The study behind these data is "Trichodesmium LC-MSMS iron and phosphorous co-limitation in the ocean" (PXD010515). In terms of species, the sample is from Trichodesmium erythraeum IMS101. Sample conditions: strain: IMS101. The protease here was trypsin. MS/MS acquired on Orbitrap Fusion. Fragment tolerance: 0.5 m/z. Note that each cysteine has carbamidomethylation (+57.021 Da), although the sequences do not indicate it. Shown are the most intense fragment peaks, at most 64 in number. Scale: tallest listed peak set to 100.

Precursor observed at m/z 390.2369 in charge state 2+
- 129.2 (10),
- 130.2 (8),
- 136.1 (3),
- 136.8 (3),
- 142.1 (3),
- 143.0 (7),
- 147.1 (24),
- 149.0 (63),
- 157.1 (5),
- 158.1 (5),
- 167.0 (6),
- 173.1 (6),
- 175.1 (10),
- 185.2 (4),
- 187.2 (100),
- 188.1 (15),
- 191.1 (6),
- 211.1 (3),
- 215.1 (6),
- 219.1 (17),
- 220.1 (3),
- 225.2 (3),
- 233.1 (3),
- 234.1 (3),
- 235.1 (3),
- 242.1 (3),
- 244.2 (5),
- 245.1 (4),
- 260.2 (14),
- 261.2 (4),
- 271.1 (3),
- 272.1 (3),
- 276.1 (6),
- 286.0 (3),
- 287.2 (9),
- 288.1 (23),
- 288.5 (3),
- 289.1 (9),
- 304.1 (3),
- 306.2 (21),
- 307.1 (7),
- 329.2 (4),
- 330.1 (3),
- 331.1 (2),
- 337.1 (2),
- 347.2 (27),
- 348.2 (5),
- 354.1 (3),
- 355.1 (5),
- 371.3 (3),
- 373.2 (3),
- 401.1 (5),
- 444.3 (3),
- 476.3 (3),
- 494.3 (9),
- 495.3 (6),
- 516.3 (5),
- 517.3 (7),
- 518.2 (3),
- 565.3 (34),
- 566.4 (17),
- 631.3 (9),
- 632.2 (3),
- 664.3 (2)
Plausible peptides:
1) TLAFSLK - 0.98
Chemical formula: C37H62N8O10
Calculated monoisotopic mass: 778.4589 Da
Error: +0.5 ppm
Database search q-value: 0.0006
Protein: Glycogen debranching enzyme GlgX (Tery_1895, Q114C4)
Location: 624-630
Species: Trichodesmium erythraeum
Precursor neutral mass: 778.459 Da
Peak labels: 129.2 y1-18, 147.1 y1, 187.2 a2, 215.1 b2, 260.2 y2, 347.2 y3, 476.3 y4-18, 494.3 y4, 565.3 y5, 566.4 y5 iso1